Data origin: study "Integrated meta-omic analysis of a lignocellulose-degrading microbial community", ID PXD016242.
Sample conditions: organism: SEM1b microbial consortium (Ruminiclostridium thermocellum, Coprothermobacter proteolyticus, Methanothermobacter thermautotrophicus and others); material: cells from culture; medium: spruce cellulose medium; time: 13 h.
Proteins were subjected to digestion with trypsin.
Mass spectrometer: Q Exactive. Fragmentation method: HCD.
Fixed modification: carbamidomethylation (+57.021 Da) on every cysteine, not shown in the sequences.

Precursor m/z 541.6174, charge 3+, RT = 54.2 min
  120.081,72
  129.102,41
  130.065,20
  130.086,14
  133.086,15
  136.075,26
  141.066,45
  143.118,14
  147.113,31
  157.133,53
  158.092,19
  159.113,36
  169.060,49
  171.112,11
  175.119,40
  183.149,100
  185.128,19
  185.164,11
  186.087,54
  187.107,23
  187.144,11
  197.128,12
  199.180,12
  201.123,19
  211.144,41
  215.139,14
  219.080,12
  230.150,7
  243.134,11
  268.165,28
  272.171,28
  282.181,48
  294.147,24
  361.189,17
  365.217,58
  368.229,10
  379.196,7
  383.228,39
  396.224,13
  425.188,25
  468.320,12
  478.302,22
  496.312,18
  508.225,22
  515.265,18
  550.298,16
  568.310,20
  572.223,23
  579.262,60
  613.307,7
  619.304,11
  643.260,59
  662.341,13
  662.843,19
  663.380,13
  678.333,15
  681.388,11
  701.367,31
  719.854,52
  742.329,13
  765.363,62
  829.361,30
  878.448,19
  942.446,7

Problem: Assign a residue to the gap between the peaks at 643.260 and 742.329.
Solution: That is a gap of 99.069, so it matches valine (V) (residue mass 99.068).

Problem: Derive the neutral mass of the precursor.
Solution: It is 1621.830 Da, since (m/z − 1.00728) × 3 gives that value.

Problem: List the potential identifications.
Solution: ANPIATILSVAM[Oxidation]MM[Oxidation]K - 85%; else ANPIATILSVAM[Oxidation]M[Oxidation]MK - 5%; else ANPIATILSVAMM[Oxidation]M[Oxidation]K - 5%
Positional isomers that this scan does not fully resolve.

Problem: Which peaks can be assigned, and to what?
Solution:
129.10 y1-H2O
130.09 y1-NH3
147.11 y1
158.09 a2
169.06 b2-NH3
186.09 b2
230.15 y2-CH4SO
282.18 PIA internal
294.15 y2
361.19 y3-CH4SO
368.23 a4
379.20 b4-NH3
383.23 PIAT internal
396.22 b4
425.19 y3
496.31 PIATI internal
508.23 y4-CH4SO
550.30 b6-H2O
568.31 b6
572.22 y4
579.26 y5-CH4SO
643.26 y5
662.34 y12-NH3++
662.84 y12-NH3++ 13C
663.38 b7-H2O
678.33 y6-CH4SO
681.39 b7
742.33 y6
765.36 y7-CH4SO
829.36 y7
878.45 y8-CH4SO
942.45 y8

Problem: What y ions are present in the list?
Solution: y1, y2, y3, y4, y5, y6, y7 and y8.

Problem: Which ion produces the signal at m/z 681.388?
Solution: The peak at m/z 681.388 comes from b7, that is, the first 7 residues (ANPIATI), charge 1+.